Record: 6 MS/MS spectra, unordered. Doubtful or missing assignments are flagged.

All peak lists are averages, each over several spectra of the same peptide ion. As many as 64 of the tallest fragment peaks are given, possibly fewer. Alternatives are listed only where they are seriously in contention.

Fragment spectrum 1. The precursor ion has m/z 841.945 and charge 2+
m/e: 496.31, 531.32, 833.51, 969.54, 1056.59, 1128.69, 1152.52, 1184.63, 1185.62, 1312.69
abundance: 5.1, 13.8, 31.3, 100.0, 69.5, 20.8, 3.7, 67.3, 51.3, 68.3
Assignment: LTGVGAGASPNNLLDQR
Conf.: 0.90
Organism: Escherichia coli
Explained peaks: 531.32 -> y4 | 969.54 -> y8 | 1056.59 -> y9 | 1152.52 -> b13 | 1184.63 -> y11 | 1185.62 -> y11 M+1 | 1312.69 -> y13

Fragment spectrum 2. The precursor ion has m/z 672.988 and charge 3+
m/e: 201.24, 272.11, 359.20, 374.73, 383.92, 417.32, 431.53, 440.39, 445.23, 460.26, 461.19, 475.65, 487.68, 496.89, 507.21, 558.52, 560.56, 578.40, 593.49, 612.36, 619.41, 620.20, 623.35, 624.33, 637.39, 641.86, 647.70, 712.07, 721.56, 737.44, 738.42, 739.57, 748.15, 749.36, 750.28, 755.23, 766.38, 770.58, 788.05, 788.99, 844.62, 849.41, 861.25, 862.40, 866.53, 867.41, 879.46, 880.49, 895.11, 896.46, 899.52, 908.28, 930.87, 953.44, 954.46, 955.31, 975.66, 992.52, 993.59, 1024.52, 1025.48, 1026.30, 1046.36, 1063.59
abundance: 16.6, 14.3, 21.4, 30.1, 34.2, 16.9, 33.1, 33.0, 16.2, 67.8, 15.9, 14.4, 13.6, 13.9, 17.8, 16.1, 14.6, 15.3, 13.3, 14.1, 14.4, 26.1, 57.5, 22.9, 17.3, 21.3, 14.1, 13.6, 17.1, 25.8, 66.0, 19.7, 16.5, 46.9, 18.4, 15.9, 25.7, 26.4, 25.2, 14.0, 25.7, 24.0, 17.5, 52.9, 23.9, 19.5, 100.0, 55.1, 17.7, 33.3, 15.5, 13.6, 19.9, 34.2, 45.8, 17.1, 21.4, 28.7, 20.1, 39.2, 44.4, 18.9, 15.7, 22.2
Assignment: QEEHIELIASEN[Deamidated]YTSPR
Conf.: 0.99
Organism: Escherichia coli
Explained peaks: 272.11 -> y2 | 359.20 -> y3 | 383.92 -> b6^2+ | 440.39 -> b7^2+ | 460.26 -> y4 | 461.19 -> y4 M+1 | 496.89 -> b8^2+ | 507.21 -> b4-NH3 | 623.35 -> y5 | 624.33 -> y5 M+1 | 637.39 -> b5 | 738.42 -> y6 | 739.57 -> y6 M+1 | 749.36 -> b6-NH3 | 750.28 -> b6-NH3 M+1 | 766.38 -> b6 | 770.58 -> b13-H2O^2+ | 849.41 -> y7-H2O | 862.40 -> b7-NH3 | 867.41 -> y7 | 879.46 -> b7 | 954.46 -> y8 | 955.31 -> y8 M+1 | 992.52 -> b8 | 993.59 -> b8 M+1 | 1025.48 -> y9 | 1026.30 -> y9 M+1 | 1063.59 -> b9

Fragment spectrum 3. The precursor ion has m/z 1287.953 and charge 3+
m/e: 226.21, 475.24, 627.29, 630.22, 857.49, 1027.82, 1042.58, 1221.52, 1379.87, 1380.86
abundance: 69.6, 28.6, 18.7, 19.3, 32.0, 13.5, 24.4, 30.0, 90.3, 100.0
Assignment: EQPQYEENEAIPVYDTSGPYGDPQIAINVQQGLAK
Conf.: 0.60
Also possible: another sequence or form (0.40)
Explained peaks: 627.29 -> y6-NH3 | 857.49 -> y8 | 1379.87 -> y13

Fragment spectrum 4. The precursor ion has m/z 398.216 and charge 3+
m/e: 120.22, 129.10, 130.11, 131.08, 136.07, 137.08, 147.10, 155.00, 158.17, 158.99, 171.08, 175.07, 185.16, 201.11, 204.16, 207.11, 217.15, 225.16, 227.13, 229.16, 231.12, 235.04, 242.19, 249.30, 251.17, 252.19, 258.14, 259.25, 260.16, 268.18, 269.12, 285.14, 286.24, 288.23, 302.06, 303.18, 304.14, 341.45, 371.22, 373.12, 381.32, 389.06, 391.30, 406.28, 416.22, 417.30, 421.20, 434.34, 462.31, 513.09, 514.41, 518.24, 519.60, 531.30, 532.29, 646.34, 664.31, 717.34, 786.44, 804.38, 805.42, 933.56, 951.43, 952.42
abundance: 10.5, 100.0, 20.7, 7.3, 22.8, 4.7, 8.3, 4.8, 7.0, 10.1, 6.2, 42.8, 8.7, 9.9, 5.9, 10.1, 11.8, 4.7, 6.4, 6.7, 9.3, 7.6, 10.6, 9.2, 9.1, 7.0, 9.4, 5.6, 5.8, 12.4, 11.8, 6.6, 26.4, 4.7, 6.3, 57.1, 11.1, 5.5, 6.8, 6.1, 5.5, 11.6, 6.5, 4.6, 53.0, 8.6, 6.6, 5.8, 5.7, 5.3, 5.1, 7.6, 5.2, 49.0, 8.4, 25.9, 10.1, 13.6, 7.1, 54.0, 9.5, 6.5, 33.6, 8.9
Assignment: IKFSADDIQR
Conf.: 0.99
Organism: Escherichia coli
Explained peaks: 120.22 -> immonium F | 158.17 -> y1-NH3 | 175.07 -> y1 | 225.16 -> b2-NH3 | 242.19 -> b2 | 285.14 -> y2-H2O | 286.24 -> y2-NH3 | 303.18 -> y2 | 371.22 -> b3-H2O | 389.06 -> b7^2+ or b3 | 416.22 -> y3 | 417.30 -> y3 M+1 | 531.30 -> y4 | 532.29 -> y4 M+1 | 646.34 -> y5 | 717.34 -> y6 | 804.38 -> y7 | 805.42 -> y7 M+1 | 951.43 -> y8 | 952.42 -> y8 M+1

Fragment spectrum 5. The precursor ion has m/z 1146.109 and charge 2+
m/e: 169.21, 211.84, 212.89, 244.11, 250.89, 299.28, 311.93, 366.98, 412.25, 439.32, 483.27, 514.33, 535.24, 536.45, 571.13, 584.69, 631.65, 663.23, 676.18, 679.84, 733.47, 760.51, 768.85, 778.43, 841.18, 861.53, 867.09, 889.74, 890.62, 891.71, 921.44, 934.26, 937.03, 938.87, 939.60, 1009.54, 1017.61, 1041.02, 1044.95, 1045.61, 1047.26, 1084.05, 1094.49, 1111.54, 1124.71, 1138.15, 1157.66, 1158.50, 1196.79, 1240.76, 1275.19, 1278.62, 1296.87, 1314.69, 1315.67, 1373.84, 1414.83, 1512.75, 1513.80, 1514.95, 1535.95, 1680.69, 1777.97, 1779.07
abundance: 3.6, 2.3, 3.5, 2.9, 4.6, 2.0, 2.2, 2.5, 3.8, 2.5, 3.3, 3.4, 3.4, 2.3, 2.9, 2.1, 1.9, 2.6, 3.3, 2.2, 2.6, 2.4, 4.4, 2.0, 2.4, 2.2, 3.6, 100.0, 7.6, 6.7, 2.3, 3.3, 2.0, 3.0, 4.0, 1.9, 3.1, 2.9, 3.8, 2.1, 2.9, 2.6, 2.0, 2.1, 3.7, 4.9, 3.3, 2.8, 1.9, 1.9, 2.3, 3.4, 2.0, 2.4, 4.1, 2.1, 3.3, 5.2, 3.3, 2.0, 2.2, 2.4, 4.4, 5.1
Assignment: AMPDVPPAPTPAEPAAPVVAPAPK
Conf.: 0.90
Organism: Escherichia coli
Explained peaks: 244.11 -> y2 | 412.25 -> y4 | 483.27 -> y5 | 514.33 -> b5 | 760.51 -> y8-H2O | 778.43 -> y8 | 841.18 -> y18^2+ | 889.74 -> y19^2+ | 1017.61 -> y11 | 1314.69 -> y14 | 1512.75 -> y16 | 1777.97 -> y19 | 1779.07 -> y19 M+1

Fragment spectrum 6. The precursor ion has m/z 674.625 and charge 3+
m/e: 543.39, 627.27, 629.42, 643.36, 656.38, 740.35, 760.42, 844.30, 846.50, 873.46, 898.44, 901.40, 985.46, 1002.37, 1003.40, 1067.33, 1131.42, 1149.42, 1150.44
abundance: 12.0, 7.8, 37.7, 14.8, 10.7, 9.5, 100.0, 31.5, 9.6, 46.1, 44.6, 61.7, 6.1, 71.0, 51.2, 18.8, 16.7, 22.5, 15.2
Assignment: KQSVDAMLM[Oxidation]TGDSYDC[Carbamidomethyl]GK
Conf.: 0.90
Organism: Escherichia coli
Explained peaks: 629.42 -> b6 | 760.42 -> b7 | 844.30 -> y7 | 873.46 -> b8 | 901.40 -> y8 | 985.46 -> y9-NH3 | 1002.37 -> y9 | 1003.40 -> y9 M+1 | 1131.42 -> y10-H2O | 1149.42 -> y10 | 1150.44 -> y10 M+1

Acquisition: Source species: Escherichia coli. Fragmentation mode: HCD. The fragment scans are low resolution (about ±0.5 m/z).